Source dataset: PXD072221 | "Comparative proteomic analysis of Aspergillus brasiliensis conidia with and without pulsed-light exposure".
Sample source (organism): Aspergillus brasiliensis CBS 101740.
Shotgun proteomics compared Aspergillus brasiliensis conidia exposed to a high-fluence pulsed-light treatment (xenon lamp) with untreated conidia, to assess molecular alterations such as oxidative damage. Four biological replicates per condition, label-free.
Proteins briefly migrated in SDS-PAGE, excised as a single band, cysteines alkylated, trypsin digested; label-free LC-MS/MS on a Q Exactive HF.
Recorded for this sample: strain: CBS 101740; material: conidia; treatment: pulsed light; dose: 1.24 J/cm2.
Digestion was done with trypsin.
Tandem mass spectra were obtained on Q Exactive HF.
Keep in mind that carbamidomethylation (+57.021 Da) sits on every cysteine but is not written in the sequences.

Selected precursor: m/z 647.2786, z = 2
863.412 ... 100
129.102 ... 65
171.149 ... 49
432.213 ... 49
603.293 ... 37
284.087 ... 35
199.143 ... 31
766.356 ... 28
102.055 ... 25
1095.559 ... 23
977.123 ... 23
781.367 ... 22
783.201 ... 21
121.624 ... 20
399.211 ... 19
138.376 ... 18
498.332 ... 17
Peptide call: EGDEPYGFHSR
Probability correct: 90%
Alternatives: none close
Mods: none
Chemical formula: C56H76N16O20
Precursor error: +0.4 ppm
Bond coverage: 4 of 10
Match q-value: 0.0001
Annotated peaks: a1 = 102.055, b3-H2O = 284.087, y3 = 399.211, y7^2 = 432.213, y5 = 603.293, y6 = 766.356, y7 = 863.412